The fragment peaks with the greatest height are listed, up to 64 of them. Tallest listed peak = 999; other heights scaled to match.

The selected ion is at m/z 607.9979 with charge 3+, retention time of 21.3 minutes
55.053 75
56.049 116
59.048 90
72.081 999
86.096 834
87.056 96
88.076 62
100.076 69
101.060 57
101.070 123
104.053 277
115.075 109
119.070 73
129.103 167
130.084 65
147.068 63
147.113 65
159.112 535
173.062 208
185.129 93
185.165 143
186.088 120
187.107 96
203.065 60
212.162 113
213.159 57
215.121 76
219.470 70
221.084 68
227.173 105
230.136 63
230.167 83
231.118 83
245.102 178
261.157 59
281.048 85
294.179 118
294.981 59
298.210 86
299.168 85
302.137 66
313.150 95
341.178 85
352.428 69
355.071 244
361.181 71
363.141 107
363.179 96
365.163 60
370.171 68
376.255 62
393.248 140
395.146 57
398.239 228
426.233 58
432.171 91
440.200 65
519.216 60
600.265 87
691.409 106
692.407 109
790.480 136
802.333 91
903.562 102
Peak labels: 147.113 y1, 294.179 y2, 393.248 y3, 691.409 y6, 790.480 y7, 903.562 y8, 187.107 b2, 302.137 b3, 129.103 y1-H2O, 130.084 y1-NH3, 600.265 b6-H2O, 802.333 b8-H2O, 159.112 a2, 185.129 internal AI, 185.165 internal VL-CO, 186.088 internal NA, 203.065 internal DS, 213.159 internal VL, 299.168 internal NAI, 398.239 internal LVNA, 432.171 internal DSQT, 72.081 V immonium, 86.096 L/I immonium, 87.056 N immonium, 101.070 Q immonium, 104.053 M immonium
Best candidate: SVDSQTAMVLVNAIVFK
Confidence: 99%
Modifications: none; Elemental formula: C81H136N20O25S; Theoretical neutral mass: 1820.9706 Da; Matched intensity: 60%; Cleavages seen: 8 of 16; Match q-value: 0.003; Observed mass: 1820.972 Da; Termini: one end was not made by the enzyme

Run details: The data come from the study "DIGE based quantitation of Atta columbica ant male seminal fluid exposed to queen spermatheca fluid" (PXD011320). The peptides come from proteins digested with trypsin. MS/MS acquired on 6550 iFunnel Q-TOF LC/MS.